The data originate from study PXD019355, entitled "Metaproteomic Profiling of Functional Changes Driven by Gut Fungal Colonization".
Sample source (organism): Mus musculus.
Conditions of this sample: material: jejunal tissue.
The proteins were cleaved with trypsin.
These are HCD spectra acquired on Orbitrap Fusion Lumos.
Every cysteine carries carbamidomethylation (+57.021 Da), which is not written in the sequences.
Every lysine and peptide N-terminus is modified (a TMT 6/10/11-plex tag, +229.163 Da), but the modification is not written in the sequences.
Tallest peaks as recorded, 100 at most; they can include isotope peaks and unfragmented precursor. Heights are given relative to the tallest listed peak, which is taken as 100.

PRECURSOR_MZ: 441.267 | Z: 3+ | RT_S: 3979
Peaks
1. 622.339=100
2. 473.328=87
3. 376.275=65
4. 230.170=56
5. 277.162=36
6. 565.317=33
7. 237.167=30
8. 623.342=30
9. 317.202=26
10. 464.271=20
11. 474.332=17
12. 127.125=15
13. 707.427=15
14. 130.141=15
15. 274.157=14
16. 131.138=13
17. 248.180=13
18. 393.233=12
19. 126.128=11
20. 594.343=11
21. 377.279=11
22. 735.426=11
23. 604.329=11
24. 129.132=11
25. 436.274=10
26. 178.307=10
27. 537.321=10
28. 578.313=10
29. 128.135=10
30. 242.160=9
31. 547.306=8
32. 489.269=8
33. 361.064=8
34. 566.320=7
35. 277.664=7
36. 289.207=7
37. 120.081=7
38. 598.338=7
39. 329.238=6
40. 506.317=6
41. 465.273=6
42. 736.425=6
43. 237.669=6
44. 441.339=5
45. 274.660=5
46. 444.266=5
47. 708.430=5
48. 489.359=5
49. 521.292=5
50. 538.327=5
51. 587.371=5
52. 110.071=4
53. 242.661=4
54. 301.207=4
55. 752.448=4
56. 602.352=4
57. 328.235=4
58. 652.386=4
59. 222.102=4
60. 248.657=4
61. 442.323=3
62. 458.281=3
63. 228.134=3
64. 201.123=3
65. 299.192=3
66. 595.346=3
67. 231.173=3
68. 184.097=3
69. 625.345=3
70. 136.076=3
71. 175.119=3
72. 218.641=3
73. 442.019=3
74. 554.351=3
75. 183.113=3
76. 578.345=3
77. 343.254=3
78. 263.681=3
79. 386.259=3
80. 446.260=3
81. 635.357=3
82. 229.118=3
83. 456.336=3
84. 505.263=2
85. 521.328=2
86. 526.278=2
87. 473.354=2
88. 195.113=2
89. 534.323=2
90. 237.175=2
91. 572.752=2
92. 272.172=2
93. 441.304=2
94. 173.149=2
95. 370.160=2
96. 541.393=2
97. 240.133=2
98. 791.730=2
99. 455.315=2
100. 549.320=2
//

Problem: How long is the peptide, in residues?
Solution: 8 residues.

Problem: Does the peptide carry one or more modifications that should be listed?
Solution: Modifications to report: none.

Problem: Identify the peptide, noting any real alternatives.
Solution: SFTGLNPK [99%]

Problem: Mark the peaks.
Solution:
622.339	b4
473.328	y2
376.275	y1
230.170	whole tag
565.317	b3
237.167	y2++
623.342	b4 isotope
317.202	b1
464.271	b2
474.332	y2 isotope
127.125	reporter
707.427	a5
130.141	reporter
131.138	reporter
126.128	reporter
594.343	a4
377.279	y1 isotope
735.426	b5
604.329	b4-H2O
129.132	reporter
436.274	a2
537.321	a3
128.135	reporter
547.306	b3-H2O
566.320	b3 isotope
289.207	a1
120.081	imm. F
465.273	b2 isotope
736.425	b5 isotope
237.669	y2++ isotope
708.430	a5 isotope
538.327	a3 isotope
587.371	y3
228.134	internal LN
595.346	a4 isotope
231.173	whole tag isotope
446.260	b2-H2O
455.315	y2-H2O

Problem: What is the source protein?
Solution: Aspartate aminotransferase, cytoplasmic (Got1, P05201), residues 362 to 369.

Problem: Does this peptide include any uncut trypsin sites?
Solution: It has none.

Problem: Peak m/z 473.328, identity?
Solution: Peak at m/z 473.328, assigned y2: the last 2 residues (PK), charge 1+.

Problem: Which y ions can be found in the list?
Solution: y1, y2 and y3.